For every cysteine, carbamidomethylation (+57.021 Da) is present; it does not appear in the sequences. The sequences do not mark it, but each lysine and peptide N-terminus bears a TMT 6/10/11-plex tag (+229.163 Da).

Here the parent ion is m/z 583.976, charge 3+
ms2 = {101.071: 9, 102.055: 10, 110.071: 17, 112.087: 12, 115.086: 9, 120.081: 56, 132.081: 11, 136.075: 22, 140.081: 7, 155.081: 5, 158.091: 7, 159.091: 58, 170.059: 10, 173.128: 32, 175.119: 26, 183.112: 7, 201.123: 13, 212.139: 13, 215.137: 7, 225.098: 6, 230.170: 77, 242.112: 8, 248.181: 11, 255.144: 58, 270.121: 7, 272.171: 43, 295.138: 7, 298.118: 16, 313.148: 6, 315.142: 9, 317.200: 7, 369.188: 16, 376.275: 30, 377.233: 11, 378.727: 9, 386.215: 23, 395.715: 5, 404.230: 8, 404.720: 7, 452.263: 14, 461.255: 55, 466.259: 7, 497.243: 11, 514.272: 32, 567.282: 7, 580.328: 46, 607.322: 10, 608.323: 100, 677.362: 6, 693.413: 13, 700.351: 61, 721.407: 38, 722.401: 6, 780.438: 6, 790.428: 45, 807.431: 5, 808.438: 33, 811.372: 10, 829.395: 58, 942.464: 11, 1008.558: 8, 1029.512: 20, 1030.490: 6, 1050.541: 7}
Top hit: SSGFLSIEWQNPR
Reliability: 99%
Explained intensity: 75%
Backbone bonds with an ion: 12 of 12
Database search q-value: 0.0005
Measured neutral mass: 1748.906 Da
Residues the ladder does not order: none
Fragment assignments: y1 at 175.119, y2 at 272.171, y3 at 386.215, y4 at 514.272, y5 at 700.351, y6 at 829.395, y8 at 1029.512, b1 at 317.200, b2 at 404.230, b3 at 461.255, b4 at 608.323, b5 at 721.407, b6 at 808.438, y1-NH3 at 158.091, y2-NH3 at 255.144, y3-NH3 at 369.188, y4-NH3 at 497.243, b6-H2O at 790.428, a4 at 580.328, a5 at 693.413, a6 at 780.438, int. LS-CO at 173.128, int. LS-H2O at 183.112, int. LS at 201.123, int. WQ at 315.142, imm Q at 101.071, imm E at 102.055, imm R-NH3 at 112.087, imm F at 120.081, imm W at 159.091, tag ion at 230.170

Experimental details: The biological source of the sample is Bos taurus. The sample: strain: Holstein; material: blood plasma. Digestion of the proteins employed trypsin. Tandem mass spectra were obtained on Q Exactive Plus.